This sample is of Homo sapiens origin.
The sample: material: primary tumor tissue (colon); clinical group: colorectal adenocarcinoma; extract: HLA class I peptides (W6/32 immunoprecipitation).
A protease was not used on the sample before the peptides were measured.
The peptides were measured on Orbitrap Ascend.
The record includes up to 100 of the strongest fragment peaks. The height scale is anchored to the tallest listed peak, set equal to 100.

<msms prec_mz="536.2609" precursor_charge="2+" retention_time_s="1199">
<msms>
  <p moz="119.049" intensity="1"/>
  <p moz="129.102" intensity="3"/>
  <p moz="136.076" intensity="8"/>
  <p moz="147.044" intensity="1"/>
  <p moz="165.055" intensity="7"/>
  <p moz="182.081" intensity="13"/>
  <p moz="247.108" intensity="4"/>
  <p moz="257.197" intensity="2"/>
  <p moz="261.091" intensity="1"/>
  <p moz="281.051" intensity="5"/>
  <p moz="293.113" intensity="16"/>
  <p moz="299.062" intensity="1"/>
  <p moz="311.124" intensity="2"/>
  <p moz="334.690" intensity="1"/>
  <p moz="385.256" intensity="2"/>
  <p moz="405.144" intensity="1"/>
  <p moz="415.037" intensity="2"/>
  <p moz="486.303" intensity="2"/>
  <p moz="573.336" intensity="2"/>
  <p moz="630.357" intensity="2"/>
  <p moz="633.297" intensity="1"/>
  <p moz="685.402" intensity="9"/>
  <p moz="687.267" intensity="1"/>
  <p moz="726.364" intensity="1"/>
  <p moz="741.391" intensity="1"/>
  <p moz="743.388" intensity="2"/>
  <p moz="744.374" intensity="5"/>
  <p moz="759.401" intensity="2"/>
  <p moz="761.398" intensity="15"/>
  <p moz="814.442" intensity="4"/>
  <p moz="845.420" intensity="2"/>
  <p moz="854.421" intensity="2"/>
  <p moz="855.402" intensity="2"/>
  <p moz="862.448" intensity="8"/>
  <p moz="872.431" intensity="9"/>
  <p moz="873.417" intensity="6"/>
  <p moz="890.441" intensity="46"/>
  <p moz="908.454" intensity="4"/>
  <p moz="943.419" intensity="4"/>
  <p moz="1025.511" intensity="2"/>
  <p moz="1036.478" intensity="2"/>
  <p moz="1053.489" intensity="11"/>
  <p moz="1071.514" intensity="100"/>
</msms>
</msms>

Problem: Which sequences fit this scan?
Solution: KKQTSGMEY (0.99)

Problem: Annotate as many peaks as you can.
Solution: 136.08 = immonium Y; 182.08 = y1; 257.20 = b2; 261.09 = internal ME; 293.11 = y2-H2O; 311.12 = y2; 385.26 = b3; 405.14 = internal SGME; 486.30 = b4; 573.34 = b5; 630.36 = b6; 687.27 = y6; 743.39 = b7-H2O; 744.37 = b7-NH3; 761.40 = b7; 862.45 = a8; 872.43 = b8-H2O; 873.42 = b8-NH3; 890.44 = b8; 943.42 = y8; 1071.51 = precursor

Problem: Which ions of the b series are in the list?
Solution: b2, b3, b4, b5, b6, b7 and b8.